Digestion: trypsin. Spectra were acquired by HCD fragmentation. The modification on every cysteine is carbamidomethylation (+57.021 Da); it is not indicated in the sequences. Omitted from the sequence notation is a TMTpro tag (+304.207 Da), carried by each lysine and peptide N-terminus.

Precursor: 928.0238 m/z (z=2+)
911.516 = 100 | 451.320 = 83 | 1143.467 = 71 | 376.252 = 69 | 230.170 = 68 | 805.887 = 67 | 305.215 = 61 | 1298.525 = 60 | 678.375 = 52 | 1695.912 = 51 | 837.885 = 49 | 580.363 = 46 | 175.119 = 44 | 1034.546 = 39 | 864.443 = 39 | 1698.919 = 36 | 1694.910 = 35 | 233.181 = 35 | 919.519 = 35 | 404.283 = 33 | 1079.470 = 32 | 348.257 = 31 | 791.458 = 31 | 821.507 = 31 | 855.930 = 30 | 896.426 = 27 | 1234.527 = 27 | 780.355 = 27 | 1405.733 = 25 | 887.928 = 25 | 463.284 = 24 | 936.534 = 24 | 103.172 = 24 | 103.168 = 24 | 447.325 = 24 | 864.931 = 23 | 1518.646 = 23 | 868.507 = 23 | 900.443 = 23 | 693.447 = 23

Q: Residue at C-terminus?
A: K = lysine.

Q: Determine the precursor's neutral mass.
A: 1854.033 Da, from (m/z − 1.00728) × 2.

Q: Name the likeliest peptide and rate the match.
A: ASTNLQDQLEK (secure)

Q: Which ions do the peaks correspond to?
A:
451.320	y1
580.363	y2
693.447	y3
821.507	y4
936.534	y5
376.252	b1
463.284	b2
678.375	b4
791.458	b5
919.519	b6
1034.546	b7
348.257	a1
305.215	tag ion

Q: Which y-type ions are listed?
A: y1, y2, y3, y4 and y5.

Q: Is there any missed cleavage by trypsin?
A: The peptide contains none.

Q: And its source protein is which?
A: Double-stranded RNA-binding protein Staufen homolog 2 (STAU2, Q9NUL3, Homo sapiens), residues 377 to 387.